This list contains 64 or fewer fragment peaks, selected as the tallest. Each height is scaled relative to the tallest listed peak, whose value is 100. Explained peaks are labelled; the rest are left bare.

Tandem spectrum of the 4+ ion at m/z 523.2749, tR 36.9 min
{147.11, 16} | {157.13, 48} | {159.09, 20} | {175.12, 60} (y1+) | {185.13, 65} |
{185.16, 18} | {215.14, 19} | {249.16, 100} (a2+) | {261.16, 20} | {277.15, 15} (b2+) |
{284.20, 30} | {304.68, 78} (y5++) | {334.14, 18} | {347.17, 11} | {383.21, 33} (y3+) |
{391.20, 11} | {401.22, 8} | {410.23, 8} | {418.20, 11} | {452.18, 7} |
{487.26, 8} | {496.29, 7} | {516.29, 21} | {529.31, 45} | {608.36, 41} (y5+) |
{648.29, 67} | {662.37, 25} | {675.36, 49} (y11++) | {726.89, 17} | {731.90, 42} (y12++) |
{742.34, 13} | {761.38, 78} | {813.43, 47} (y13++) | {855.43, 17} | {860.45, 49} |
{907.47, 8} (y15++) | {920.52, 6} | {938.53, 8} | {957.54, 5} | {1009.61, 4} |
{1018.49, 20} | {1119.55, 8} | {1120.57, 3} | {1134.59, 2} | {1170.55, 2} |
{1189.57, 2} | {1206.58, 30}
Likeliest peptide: YISTYINVQERDPKAHR (prob. 0.99)
Modified residues: none
Chemical formula: C92H144N28O28
Precursor error: +0.0 ppm
Cleavages seen: 7 of 16
Source protein: E3 SUMO-protein ligase RanBP2 (Ranbp2, Q9ERU9)
Residues: 48-64
Species: Mus musculus
Stretches of unproven order: Y1-I2, S3-T4, N7-D12, P13-K14, A15-H16
Likely interfering peptide: ALVIQESER (2+, m/z 522.79): b2+ = 185.13, b3+ = 284.20, y3+ = 391.20, y5+ = 648.29, y6+ = 761.38, y7+ = 860.45

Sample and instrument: The sample is from Mus musculus. Sample details: material: nuclear extract; extract: GFP-trap immunoprecipitate. The proteins underwent trypsin digestion. Instrument = Q Exactive HF-X; fragmentation = HCD.